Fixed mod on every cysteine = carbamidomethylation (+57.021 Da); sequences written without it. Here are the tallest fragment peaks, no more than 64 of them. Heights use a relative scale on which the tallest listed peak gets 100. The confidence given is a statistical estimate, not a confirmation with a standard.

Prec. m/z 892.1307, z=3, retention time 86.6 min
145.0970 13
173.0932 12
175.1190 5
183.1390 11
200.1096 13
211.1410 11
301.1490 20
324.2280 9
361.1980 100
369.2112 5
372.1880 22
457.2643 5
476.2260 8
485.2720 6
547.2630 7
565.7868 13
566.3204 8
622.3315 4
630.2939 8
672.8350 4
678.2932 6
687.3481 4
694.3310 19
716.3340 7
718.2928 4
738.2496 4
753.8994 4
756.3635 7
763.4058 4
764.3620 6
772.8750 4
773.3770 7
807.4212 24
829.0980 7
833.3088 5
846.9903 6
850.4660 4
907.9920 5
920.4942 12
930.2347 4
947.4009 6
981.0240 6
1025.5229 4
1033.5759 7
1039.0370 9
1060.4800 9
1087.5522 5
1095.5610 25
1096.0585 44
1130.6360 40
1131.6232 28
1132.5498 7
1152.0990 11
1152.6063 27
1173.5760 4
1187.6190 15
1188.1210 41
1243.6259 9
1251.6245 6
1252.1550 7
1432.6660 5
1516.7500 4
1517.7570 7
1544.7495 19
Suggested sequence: TAQAINDFNRGENLPLIIFAN(+0.98)WR
Assignment confidence: confident
Modified residues: deamidation on N21; Share of listed intensity explained: 69%; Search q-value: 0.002; Protein: Acetyl-CoA carboxylase ACC1 (ACC1, S8FE00); Measured neutral mass: 2673.370 Da; Stretches of unproven order: T1-A2, N6-D7, F8-N9, R10-N13
Assigned peaks:
145.0970 13 a2
173.0932 12 b2
175.1190 5 y1
183.1390 11 unknown
200.1096 13 unknown
211.1410 11 unknown
301.1490 20 b3
324.2280 9 int. LPL
361.1980 100 y2
369.2112 5 unknown
372.1880 22 b4
457.2643 5 unknown
476.2260 8 y3
485.2720 6 b5
547.2630 7 y4
565.7868 13 unknown
566.3204 8 unknown
622.3315 4 unknown
630.2939 8 unknown
672.8350 4 unknown
678.2932 6 unknown
687.3481 4 unknown
694.3310 19 y5
716.3340 7 b13²⁺
718.2928 4 unknown
738.2496 4 unknown
753.8994 4 unknown
756.3635 7 unknown
763.4058 4 y13-H2O²⁺
764.3620 6 b14-NH3²⁺
772.8750 4 b14²⁺
773.3770 7 b14²⁺+i
807.4212 24 y6
829.0980 7 unknown
833.3088 5 unknown
846.9903 6 unknown
850.4660 4 y14²⁺
907.9920 5 unknown
920.4942 12 y7
930.2347 4 unknown
947.4009 6 unknown
981.0240 6 y16²⁺
1025.5229 4 unknown
1033.5759 7 y8
1039.0370 9 unknown
1060.4800 9 unknown
1087.5522 5 unknown
1095.5610 25 y18²⁺
1096.0585 44 y18²⁺+i
1130.6360 40 y9
1131.6232 28 unknown
1132.5498 7 unknown
1152.0990 11 y19²⁺
1152.6063 27 y19²⁺+i
1173.5760 4 unknown
1187.6190 15 y20²⁺
1188.1210 41 y20²⁺+i
1243.6259 9 unknown
1251.6245 6 unknown
1252.1550 7 unknown
1432.6660 5 unknown
1516.7500 4 a14
1517.7570 7 a14+i
1544.7495 19 b14

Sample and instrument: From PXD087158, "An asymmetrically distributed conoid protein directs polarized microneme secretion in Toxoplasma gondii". Sample organism: Toxoplasma gondii ME49. Sample details: extract: streptavidin enrichment of biotinylated proteins, in-gel tryptic digest. Proteins were proteolysed with trypsin.